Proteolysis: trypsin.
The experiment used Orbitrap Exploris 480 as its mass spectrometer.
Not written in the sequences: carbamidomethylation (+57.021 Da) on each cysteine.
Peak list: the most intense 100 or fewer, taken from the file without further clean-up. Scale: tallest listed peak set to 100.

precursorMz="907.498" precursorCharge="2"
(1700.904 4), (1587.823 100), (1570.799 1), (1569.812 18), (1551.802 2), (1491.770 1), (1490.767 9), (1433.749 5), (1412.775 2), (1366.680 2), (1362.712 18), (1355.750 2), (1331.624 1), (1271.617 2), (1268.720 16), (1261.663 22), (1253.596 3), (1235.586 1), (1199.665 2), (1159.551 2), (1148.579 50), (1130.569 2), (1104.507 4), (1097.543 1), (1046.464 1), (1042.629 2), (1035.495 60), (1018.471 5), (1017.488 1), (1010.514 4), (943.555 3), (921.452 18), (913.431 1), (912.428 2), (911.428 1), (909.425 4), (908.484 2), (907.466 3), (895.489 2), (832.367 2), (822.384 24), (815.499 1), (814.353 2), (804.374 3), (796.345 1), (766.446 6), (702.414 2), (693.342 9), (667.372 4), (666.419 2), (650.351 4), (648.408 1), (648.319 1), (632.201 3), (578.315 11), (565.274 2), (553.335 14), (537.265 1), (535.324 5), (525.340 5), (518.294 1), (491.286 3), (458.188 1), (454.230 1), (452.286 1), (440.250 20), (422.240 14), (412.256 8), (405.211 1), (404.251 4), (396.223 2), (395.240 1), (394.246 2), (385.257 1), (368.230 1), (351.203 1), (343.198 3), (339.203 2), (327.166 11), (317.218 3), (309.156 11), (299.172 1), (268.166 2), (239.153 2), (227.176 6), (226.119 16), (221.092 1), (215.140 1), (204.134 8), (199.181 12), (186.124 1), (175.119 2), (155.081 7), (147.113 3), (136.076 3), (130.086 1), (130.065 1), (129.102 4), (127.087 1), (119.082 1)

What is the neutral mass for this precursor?
Computed: 1812.981 Da. Method: (m/z − 1.00728) × 2.

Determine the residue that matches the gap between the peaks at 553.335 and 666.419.
Observed difference: 113.084. Matching residue: leucine or isoleucine (L/I). Residue mass: 113.084.

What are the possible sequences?
ILPGATLINVEDSSSLGK, probability 99%

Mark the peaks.
127.087 int(PG-28), 129.102 y1-18, 130.086 y1-17, 147.113 y1, 155.081 int(PG), 186.124 y2-18, 199.181 a2, 204.134 y2, 215.140 int(TL), 226.119 int(PGA), 227.176 b2, 268.166 int(LPG), 317.218 y3, 327.166 int(PGAT), 339.203 int(LPGA), 343.198 int(GATL), 404.251 y4, 440.250 int(PGATL), 452.286 b5, 458.188 int(NVED), 491.286 y5, 525.340 a6, 535.324 b6-18, 553.335 b6, 578.315 y6, 648.408 b7-18, 666.419 b7, 693.342 y7, 804.374 y8-18, 822.384 y8, 921.452 y9, 1017.488 y10-18, 1018.471 y10-17, 1035.495 y10, 1130.569 y11-18, 1148.579 y11, 1261.663 y12, 1362.712 y13, 1433.749 y14, 1490.767 y15, 1491.770 y15 M+1, 1569.812 y16-18, 1587.823 y16, 1700.904 y17

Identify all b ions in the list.
b2, b5, b6 and b7.

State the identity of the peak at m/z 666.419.
m/z 666.419 is b7: the first 7 residues (ILPGATL), charge 1+.

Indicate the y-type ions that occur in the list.
y1, y2, y3, y4, y5, y6, y7, y8, y9, y10, y11, y12, y13, y14, y15, y16 and y17.

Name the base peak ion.
m/z 1587.823 = y16; the last 16 residues (PGATLINVEDSSSLGK), charge 1+.